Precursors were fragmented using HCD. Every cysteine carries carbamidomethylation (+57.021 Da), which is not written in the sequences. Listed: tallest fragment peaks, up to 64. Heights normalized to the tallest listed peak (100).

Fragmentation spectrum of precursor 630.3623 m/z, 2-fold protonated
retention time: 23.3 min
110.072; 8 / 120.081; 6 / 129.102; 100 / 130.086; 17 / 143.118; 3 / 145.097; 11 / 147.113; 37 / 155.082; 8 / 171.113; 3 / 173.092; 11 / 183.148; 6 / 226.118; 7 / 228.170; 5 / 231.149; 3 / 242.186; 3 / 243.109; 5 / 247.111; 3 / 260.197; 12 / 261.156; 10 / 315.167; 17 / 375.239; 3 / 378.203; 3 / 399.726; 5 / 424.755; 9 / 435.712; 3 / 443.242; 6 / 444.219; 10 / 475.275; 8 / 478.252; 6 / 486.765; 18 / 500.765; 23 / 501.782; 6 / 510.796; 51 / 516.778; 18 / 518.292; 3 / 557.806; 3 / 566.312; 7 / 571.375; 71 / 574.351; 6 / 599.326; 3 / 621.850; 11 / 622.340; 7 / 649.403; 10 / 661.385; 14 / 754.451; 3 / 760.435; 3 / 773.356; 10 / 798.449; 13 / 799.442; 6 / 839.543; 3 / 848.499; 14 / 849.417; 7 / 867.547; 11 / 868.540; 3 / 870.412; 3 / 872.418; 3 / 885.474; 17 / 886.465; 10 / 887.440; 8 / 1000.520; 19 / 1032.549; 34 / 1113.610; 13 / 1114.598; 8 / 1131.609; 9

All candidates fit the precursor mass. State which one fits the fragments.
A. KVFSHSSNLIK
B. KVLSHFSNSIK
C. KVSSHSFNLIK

Answer A: KVFSHSSNLIK. For the b and y ions, the match counts are 20 for A, 11 for B and 12 for C.

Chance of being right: 0.99
Annotated peaks: y1 147.113 | y2 260.197 | y5 574.351 | y6 661.385 | y7 798.449 | y7++ 399.726 | y8 885.474 | y8++ 443.242 | y9 1032.549 | y9++ 516.778 | y10 1131.609 | y10++ 566.312 | b2 228.170 | b3 375.239 | b5 599.326 | b8 887.440 | b8++ 444.219 | b9 1000.520 | b9++ 500.765 | b10 1113.610 | y1-H2O 129.102 | y1-NH3 130.086 | y2-H2O 242.186 | y10-NH3 1114.598 | y10-NH3++ 557.806 | b7-H2O++ 378.203 | b8-NH3 870.412 | b8-NH3++ 435.712 | parent-NH3++ 621.850 | int SNL 315.167 | Imm-H 110.072 | Imm-F 120.081